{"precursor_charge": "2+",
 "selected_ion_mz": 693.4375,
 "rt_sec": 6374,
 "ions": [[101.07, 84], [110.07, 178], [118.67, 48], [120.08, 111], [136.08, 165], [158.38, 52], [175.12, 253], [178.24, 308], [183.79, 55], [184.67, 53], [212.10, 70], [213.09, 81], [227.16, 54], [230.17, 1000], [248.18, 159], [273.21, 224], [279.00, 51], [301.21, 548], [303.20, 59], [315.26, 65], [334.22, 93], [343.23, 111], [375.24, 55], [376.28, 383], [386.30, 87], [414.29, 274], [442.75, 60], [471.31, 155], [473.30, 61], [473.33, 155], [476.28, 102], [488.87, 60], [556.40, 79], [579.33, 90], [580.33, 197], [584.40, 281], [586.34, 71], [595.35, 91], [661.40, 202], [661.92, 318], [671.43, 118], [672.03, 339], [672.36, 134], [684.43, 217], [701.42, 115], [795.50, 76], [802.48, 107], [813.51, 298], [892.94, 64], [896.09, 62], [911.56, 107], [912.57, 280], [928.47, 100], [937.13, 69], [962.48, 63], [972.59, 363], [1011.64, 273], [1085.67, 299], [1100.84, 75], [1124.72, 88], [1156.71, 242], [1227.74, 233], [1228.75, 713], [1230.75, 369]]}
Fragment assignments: y(1) = 175.12, y(3) = 375.24, y(7) = 802.48, y(9) = 972.59, y(10) = 1085.67, b(1) = 301.21, b(2) = 414.29, b(3) = 471.31, b(4) = 584.40, b(6) = 813.51, b(7) = 912.57, b(8) = 1011.64, b(9) = 1124.72, b(6)-18 = 795.50, a(1) = 273.21, a(2) = 386.30, a(4) = 556.40, precursor-18^2 = 684.43, immonium Q = 101.07, cleaved tag = 230.17
First choice: (+229.16)-AIGITQVVISR
How sure: very high
Modifications: a TMT 6/10/11-plex tag on the N-terminus | Calculated monoisotopic mass: 1384.8605 Da | Precursor error: -0.0 ppm | Bonds covered: 9 of 10 | Neutral mass: 1384.860 Da | Cleavage: one end was not made by the enzyme | Residues the ladder does not order: T5-Q6

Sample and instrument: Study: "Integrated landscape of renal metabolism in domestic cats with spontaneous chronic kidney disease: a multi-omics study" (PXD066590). Sample origin: Felis catus. Conditions of this sample: material: kidney cortex. Proteolytic enzyme: trypsin. Recorded on Orbitrap Fusion Lumos.